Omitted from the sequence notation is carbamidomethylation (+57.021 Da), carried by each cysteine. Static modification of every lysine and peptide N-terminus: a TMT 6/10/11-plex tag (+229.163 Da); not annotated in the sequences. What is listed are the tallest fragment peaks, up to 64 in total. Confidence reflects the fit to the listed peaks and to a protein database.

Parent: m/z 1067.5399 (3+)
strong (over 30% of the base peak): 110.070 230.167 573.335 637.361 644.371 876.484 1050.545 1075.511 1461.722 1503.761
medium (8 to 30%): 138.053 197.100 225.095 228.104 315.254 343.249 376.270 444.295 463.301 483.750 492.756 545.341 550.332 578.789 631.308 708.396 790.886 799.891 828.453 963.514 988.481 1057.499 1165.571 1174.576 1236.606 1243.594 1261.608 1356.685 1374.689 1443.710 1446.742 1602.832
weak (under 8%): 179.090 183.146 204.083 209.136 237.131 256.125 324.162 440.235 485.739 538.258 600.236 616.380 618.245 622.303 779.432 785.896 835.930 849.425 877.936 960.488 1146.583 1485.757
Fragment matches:
Imm-H: 110.07
SH-CO internal: 197.10
HV-CO internal: 209.14
SH internal: 225.10
intact tag: 230.17
HV internal: 237.13
APS internal: 256.13
a1: 315.25
SHV internal: 324.16
b1: 343.25
y1: 376.27
b2: 444.30
y2: 463.30
a3: 545.34
y3: 550.33
b3: 573.34
a4: 616.38
PSCSVS internal: 618.25
y4: 637.36
b4: 644.37
y5: 708.40
y6: 779.43
b13-H2O++: 790.89
b13++: 799.89
b6: 828.45
b14++: 849.43
y7: 876.48
b15++: 877.94
a7: 960.49
y8: 963.51
b7: 988.48
y9: 1050.55
b8-H2O: 1057.50
b8: 1075.51
a9: 1146.58
y10: 1165.57
b9: 1174.58
y11: 1236.61
b10-H2O: 1243.59
b10: 1261.61
b11-H2O: 1356.69
b11: 1374.69
b12-H2O: 1443.71
y13: 1446.74
b12: 1461.72
y14-H2O: 1485.76
y14: 1503.76
y15: 1602.83
ID: LTEAPSCSVSISHVGPIADSSPAASSSK
Estimated confidence: secure, 99%
Molecular formula: C130[13C]8H228N34[15N]2O48S
Theoretical neutral mass: 3199.6437 Da
Share of listed intensity explained: 89%
Residues whose order the peaks leave open: P5-S6, P16-I17

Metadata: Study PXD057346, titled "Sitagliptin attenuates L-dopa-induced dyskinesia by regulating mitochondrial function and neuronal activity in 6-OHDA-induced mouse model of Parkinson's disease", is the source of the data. Organism of origin: Mus musculus. Sample details: run type: fraction series; material: striatum; mixed conditions: vehicle + L-dopa and sitagliptin + L-dopa; fraction: fraction 11. Cleaved with trypsin. Acquisition: HCD on Orbitrap Exploris 240.